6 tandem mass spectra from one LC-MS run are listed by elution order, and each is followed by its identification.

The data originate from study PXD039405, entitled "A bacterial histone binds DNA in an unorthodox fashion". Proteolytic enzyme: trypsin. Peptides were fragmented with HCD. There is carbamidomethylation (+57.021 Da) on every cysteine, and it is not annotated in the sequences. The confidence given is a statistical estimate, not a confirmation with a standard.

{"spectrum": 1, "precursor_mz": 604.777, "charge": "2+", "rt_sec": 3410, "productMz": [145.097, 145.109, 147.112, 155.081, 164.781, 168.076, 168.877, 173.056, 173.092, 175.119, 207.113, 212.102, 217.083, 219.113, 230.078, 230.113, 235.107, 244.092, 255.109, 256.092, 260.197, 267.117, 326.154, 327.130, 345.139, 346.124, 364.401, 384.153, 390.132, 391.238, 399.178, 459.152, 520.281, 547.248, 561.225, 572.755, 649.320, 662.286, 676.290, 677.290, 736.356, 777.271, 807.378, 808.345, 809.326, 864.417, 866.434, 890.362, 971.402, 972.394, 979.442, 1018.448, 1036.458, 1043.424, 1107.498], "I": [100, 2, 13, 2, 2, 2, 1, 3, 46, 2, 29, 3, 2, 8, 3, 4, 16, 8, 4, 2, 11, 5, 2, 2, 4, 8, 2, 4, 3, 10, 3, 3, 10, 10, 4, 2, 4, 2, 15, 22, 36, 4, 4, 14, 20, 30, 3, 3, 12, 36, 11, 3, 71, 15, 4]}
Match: TAGDGASEEMLK (prob. 99%)
Annotated peaks:
* 145.10 = a2
* 147.11 = y1
* 155.08 = b2-H2O
* 173.06 = internal GD
* 173.09 = b2
* 212.10 = b3-H2O
* 217.08 = internal SE
* 230.08 = internal GDG
* 230.11 = b3
* 244.09 = internal AGD
* 260.20 = y2
* 327.13 = b4-H2O
* 345.14 = b4
* 346.12 = internal SEE
* 384.15 = b5-H2O
* 390.13 = internal EEM
* 391.24 = y3
* 520.28 = y4
* 649.32 = y5
* 736.36 = y6
* 807.38 = y7
* 864.42 = y8
* 979.44 = y9
* 1018.45 = y10-H2O
* 1036.46 = y10
* 1107.50 = y11

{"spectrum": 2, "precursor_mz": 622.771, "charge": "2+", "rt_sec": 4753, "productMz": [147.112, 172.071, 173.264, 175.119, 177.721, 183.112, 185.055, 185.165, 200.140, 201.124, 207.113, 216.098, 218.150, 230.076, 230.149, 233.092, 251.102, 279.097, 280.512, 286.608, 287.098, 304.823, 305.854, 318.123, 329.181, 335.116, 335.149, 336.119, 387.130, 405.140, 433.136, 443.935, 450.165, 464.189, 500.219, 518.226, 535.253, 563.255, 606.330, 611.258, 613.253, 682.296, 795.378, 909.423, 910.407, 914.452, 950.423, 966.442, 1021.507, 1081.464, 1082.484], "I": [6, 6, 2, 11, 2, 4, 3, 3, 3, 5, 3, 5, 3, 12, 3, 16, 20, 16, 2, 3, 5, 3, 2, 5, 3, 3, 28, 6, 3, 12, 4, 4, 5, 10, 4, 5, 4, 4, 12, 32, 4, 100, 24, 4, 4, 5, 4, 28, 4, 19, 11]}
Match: YDGNIAFECR (prob. 99%)
Annotated peaks:
* 172.07 = internal GN
* 175.12 = y1
* 251.10 = a2
* 279.10 = b2
* 287.10 = internal DGN
* 318.12 = y2-NH3
* 335.15 = y2
* 336.12 = b3
* 433.14 = b4-NH3
* 450.17 = b4
* 464.19 = y3
* 535.25 = a5
* 563.26 = b5
* 611.26 = y4
* 682.30 = y5
* 795.38 = y6
* 909.42 = y7
* 910.41 = b8
* 966.44 = y8
* 1081.46 = y9

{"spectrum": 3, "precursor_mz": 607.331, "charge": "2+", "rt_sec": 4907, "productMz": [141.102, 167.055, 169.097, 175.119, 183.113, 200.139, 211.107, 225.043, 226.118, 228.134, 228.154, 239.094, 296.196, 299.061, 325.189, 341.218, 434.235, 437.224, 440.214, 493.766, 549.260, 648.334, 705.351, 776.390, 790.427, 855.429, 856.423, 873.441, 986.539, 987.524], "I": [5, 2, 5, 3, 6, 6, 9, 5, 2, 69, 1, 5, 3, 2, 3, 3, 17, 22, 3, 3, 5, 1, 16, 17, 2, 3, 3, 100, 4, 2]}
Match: LNIPAGVDTGTR (prob. 99%)
Annotated peaks:
* 141.10 = internal PA-CO
* 169.10 = internal PA
* 175.12 = y1
* 200.14 = a2
* 211.11 = b2-NH3
* 226.12 = internal PAG
* 228.13 = b2
* 325.19 = internal NIP
* 341.22 = b3
* 434.24 = y4
* 437.22 = y9(2+)
* 440.21 = internal PAGVD
* 493.77 = y10(2+)
* 549.26 = y5
* 648.33 = y6
* 705.35 = y7
* 776.39 = y8
* 855.43 = y9-H2O
* 856.42 = y9-NH3
* 873.44 = y9

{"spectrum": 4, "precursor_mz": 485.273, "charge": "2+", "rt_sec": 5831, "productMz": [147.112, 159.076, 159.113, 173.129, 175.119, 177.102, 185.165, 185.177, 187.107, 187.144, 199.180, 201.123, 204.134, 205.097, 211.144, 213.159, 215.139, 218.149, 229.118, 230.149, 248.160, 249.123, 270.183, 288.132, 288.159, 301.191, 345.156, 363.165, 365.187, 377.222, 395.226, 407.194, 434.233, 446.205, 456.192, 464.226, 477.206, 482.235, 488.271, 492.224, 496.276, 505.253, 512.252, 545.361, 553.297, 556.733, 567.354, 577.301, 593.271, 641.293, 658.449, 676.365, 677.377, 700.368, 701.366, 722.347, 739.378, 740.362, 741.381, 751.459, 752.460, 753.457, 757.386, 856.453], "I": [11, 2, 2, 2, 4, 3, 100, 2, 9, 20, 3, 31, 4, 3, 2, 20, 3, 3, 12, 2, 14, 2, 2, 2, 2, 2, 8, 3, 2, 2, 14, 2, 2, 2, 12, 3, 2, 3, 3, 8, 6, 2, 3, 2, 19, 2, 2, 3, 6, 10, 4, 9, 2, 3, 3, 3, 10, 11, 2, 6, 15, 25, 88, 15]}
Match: LVGFGTFTK (prob. 99%)
Annotated peaks:
* 147.11 = y1
* 159.08 = internal GT
* 177.10 = internal GF-CO
* 185.17 = a2
* 205.10 = internal GF
* 213.16 = b2
* 230.15 = y2-H2O
* 248.16 = y2
* 249.12 = internal TF
* 270.18 = b3
* 363.17 = internal GFGT
* 377.22 = y3-H2O
* 395.23 = y3
* 407.19 = internal GTFT
* 496.28 = y4
* 553.30 = y5
* 700.37 = y6
* 739.38 = y7-H2O
* 740.36 = y7-NH3
* 757.39 = y7
* 856.45 = y8

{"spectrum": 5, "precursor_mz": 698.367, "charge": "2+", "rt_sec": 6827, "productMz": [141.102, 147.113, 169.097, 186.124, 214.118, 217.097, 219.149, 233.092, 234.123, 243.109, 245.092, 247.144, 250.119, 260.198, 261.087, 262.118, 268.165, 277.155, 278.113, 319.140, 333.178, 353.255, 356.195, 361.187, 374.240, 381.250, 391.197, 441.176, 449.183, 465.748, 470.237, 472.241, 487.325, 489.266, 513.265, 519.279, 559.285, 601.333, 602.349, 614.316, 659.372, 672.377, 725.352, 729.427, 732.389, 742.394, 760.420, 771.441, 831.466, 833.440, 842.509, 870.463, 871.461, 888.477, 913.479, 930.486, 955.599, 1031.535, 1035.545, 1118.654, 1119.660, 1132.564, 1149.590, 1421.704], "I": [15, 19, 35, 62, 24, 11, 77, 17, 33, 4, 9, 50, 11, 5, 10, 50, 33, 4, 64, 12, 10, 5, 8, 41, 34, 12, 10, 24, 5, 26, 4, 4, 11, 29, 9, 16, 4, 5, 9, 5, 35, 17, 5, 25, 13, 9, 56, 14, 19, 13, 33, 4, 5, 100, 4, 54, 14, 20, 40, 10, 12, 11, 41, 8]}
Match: VFNFGATGIDNIK (prob. 99%)
Annotated peaks:
* 147.11 = y1
* 219.15 = a2
* 234.12 = internal FN-CO
* 247.14 = b2
* 260.20 = y2
* 262.12 = internal FN
* 319.14 = internal NFG
* 361.19 = b3
* 374.24 = y3
* 472.24 = y4-NH3
* 489.27 = y4
* 602.35 = y5
* 659.37 = y6
* 760.42 = y7
* 870.46 = y9-H2O
* 888.48 = y9
* 1035.55 = y10
* 1132.56 = y11-NH3
* 1149.59 = y11
Looks chimeric with: YNYLINQLNIK, 2+, precursor 698.38. Ions: b2 278.11, b3 441.18, y4 487.33, y6 729.43, y7 842.51, y8 955.60, y9 1118.65

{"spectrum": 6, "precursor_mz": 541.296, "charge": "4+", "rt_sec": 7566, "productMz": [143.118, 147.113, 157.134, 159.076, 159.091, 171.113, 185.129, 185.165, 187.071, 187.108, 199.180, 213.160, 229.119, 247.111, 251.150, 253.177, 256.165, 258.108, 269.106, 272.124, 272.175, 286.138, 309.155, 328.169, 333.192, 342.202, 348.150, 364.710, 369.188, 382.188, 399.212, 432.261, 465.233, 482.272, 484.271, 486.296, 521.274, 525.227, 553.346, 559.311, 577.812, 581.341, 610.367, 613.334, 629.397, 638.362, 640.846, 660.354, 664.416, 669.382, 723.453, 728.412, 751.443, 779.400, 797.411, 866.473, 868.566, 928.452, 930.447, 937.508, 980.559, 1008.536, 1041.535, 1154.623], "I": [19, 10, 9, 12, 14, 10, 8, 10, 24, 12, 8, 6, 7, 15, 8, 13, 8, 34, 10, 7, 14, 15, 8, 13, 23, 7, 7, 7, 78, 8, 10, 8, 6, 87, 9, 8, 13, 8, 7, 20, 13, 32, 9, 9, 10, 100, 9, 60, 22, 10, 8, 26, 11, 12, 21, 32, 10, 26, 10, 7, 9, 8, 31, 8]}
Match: RPDIVGLDAAILMHPMVWK (prob. 99%)
Annotated peaks:
* 143.12 = internal GL-CO
* 147.11 = y1
* 157.13 = internal AI-CO
* 159.08 = internal DA-CO
* 159.09 = immonium W
* 171.11 = internal GL
* 185.13 = internal AI
* 185.17 = internal IV-CO
* 187.07 = internal DA
* 213.16 = internal IV
* 229.12 = internal DI
* 256.17 = internal AAI
* 258.11 = internal DAA
* 269.11 = internal MH
* 286.14 = internal GLD
* 328.17 = internal PMV
* 333.19 = y2
* 369.19 = b3
* 382.19 = internal LMH
* 399.21 = y6(2+)
* 432.26 = y3
* 482.27 = b4
* 521.27 = y8(2+)
* 553.35 = a5
* 577.81 = y9(2+)
* 581.34 = b5
* 610.37 = a6
* 613.33 = y10(2+)
* 638.36 = b6
* 660.35 = y5
* 723.45 = a7
* 751.44 = b7
* 797.41 = y6
* 866.47 = b8
* 928.45 = y7
* 937.51 = b9
* 1041.54 = y8
* 1154.62 = y9